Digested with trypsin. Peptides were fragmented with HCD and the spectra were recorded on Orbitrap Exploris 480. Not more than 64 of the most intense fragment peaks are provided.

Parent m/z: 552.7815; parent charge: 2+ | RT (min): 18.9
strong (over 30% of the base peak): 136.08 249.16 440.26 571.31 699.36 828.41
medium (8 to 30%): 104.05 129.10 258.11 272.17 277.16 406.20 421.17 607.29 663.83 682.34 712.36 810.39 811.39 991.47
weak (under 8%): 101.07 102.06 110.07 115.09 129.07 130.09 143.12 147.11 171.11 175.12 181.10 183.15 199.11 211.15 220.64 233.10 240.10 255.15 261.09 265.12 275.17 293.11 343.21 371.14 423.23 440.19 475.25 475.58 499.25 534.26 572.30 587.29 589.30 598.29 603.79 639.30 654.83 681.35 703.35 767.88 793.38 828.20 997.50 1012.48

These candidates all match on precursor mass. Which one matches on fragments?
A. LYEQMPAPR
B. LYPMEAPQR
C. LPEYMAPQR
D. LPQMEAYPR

Final answer: A, LYEQMPAPR. b and y ions that find a matching peak: 12 for A, 4 for B, 3 for C and 4 for D.

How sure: 0.99
Identified fragments: 101.07 (imm Q), 102.06 (imm E), 104.05 (imm M), 136.08 (imm Y), 175.12 (y(1)), 220.64 (y(4) 2+), 240.10 (internal EQ-H2O), 249.16 (a(2)), 255.15 (y(2)-NH3), 258.11 (internal EQ), 265.12 (internal YE-CO), 272.17 (y(2)), 277.16 (b(2)), 293.11 (internal YE), 343.21 (y(3)), 406.20 (b(3)), 421.17 (internal YEQ), 423.23 (y(4)-NH3), 440.26 (y(4)), 534.26 (b(4)), 571.31 (y(5)), 682.34 (y(6)-NH3), 699.36 (y(6)), 810.39 (y(7)-H2O), 811.39 (y(7)-H2O isotope), 828.41 (y(7)), 991.47 (y(8))